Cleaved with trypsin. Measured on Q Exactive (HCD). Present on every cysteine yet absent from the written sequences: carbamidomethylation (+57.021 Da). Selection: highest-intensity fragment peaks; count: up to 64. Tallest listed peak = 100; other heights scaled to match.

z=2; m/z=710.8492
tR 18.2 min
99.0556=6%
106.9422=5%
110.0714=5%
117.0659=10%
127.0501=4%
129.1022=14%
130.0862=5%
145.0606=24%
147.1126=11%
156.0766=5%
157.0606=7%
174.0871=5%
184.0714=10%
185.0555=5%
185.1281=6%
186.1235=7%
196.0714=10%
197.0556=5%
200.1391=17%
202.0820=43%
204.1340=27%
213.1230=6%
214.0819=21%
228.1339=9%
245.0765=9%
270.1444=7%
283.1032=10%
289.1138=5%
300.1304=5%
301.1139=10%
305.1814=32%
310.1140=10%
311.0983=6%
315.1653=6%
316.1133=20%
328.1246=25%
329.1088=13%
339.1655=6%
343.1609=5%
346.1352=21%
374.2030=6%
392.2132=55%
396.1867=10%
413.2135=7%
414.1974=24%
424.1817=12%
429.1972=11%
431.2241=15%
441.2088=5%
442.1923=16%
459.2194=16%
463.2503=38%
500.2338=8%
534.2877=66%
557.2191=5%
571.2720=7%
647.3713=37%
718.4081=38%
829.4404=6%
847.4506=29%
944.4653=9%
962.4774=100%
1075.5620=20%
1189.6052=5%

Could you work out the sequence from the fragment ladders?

Since the precursor at m/z 710.8492 has charge 2+, its neutral mass is 1419.684 Da.

y series (read from the C-terminus; start 19.018, water plus a proton):
y1 147.1126: +128.0948 = K
y2 204.1340: +57.0214 = G
y3 305.1814: +101.0474 = T
y4 392.2132: +87.0318 = S
y5 463.2503: +71.0371 = A
y6 534.2877: +71.0374 = A
y7 647.3713: +113.0836 = L/I
y8 718.4081: +71.0368 = A
y9 847.4506: +129.0425 = E
y10 962.4774: +115.0268 = D
y11 1075.5620: +113.0846 = L/I
y12 1189.6052: +114.0432 = N
Gap between the last y ion and the whole peptide (MH+): 231.09 = a mass that would fit A + C(+57.02)

b series | from N-terminus | start H+ (1.007):
b2 145.0606: +144.0533 = a mass that would fit G + S
b4 346.1352: +201.0746 = a mass that would fit N + S
b5 459.2194: +113.0842 = L/I

The complement of y 1189.6052 lies 87.03 from b 145.0606: S

So far the sequence reads [gap 144.0533]SNLDEALAASTGK, with masses in place of the unread parts. Leu and Ile weigh the same, so both are written L.

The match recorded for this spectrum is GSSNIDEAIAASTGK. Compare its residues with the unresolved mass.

144.0533: GS, 144.053 by calculation
Calculated mass 1419.684 Da; observed 1419.684 Da.

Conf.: very high, 99%
Explained peaks: 147.1126 = y1, 204.1340 = y2, 305.1814 = y3, 392.2132 = y4, 463.2503 = y5, 534.2877 = y6, 647.3713 = y7, 718.4081 = y8, 847.4506 = y9, 962.4774 = y10, 1075.5620 = y11, 1189.6052 = y12, 145.0606 = b2, 346.1352 = b4, 459.2194 = b5, 129.1022 = y1-H2O, 130.0862 = y1-NH3, 186.1235 = y2-H2O, 374.2030 = y4-H2O, 829.4404 = y9-H2O, 944.4653 = y10-H2O, 127.0501 = b2-H2O, 214.0819 = b3-H2O, 328.1246 = b4-H2O, 329.1088 = b4-NH3, 441.2088 = b5-H2O, 442.1923 = b5-NH3, 557.2191 = b6-NH3, 117.0659 = a2, 431.2241 = a5, 174.0871 = internal SN-CO, 184.0714 = internal SN-H2O, 185.1281 = internal AI, 200.1391 = internal NI-CO, 202.0820 = internal SN, 228.1339 = internal NI, 245.0765 = internal DE, 289.1138 = internal SSN, 315.1653 = internal SNI, 316.1133 = internal DEA, 343.1609 = internal NID, 429.1972 = internal IDEA